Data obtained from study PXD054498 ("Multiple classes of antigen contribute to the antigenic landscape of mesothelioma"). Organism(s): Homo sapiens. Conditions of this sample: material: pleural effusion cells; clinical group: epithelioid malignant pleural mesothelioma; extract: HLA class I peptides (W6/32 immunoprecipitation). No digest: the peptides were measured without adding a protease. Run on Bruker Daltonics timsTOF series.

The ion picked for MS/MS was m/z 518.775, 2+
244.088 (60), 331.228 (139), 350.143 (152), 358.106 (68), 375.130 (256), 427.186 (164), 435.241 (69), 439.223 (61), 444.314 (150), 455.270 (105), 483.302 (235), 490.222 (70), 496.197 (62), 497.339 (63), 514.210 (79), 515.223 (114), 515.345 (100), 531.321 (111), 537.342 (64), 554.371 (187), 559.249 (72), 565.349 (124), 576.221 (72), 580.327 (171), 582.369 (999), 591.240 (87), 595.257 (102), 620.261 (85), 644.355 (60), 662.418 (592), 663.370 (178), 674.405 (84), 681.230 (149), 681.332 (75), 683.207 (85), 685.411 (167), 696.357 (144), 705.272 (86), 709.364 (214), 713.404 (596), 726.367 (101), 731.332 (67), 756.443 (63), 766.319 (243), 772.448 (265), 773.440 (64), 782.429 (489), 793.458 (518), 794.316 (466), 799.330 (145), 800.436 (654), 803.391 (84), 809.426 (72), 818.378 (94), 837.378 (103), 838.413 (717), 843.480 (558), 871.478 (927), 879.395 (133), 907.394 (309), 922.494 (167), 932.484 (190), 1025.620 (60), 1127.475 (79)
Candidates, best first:
  NEMFAIKAL 99%
Modifications: none
Formula: C47H77N11O13S
Calculated mass: 1035.5423 Da
Explained intensity: 16%
Protein: Serine/threonine-protein kinase N2 (PKN2, Q16513)
Taxon: Homo sapiens
Order not fixed by the main ion series: K7-L9
Annotation: 244.088 b2, 331.228 y3, 358.106 b3-NH3, 375.130 b3, 444.314 y4, 515.345 y5, 662.418 y6, 793.458 y7, 922.494 y8